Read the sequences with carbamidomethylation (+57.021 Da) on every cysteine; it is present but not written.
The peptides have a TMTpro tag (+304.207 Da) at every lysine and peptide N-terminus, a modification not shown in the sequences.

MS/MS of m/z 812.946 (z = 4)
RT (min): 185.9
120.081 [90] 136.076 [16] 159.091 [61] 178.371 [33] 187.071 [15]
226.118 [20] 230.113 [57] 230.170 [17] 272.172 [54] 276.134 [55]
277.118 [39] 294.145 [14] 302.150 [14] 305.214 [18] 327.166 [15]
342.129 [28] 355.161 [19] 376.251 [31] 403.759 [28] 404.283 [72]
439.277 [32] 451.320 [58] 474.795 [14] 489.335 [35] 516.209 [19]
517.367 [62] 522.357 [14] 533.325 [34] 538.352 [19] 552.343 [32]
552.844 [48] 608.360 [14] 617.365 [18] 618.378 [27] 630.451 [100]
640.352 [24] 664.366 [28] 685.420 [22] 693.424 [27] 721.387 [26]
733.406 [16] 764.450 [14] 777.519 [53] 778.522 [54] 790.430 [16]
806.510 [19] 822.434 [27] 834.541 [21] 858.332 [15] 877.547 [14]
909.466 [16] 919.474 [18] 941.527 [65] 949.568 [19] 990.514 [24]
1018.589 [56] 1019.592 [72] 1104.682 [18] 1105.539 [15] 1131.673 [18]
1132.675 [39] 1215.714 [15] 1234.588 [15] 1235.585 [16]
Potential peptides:
#1 QFLLAAEAIDDIPFGITSNSGVFSK (prob. 90%)
Intensity explained: 15%
Bond coverage: 6 of 24
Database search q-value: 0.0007
From protein: Protein disulfide-isomerase (P4hb, P09103)
Taxon: Mus musculus
Measured neutral mass: 3247.755 Da
Peak annotations:
ion	m/z
immonium F	120.081
cleaved tag	305.214
y1	451.320
y2	538.352
a2	552.343
y3	685.420
b3	693.424
b4	806.510
b5	877.547

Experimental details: Origin (species): Mus musculus. Pancreas ground under liquid nitrogen, lysed with SDC, S-trap tryptic digestion, TMTpro 16-plex labelling, Fe-NTA phosphopeptide enrichment, nanoLC Orbitrap Fusion Lumos with FAIMS, DDA hrMS2. Conditions of this sample: material: pancreas tissue; extract: phosphopeptide enrichment (Fe-NTA). Cleavage enzyme: trypsin. The instrument was Orbitrap Fusion Lumos, and the fragmentation method was HCD.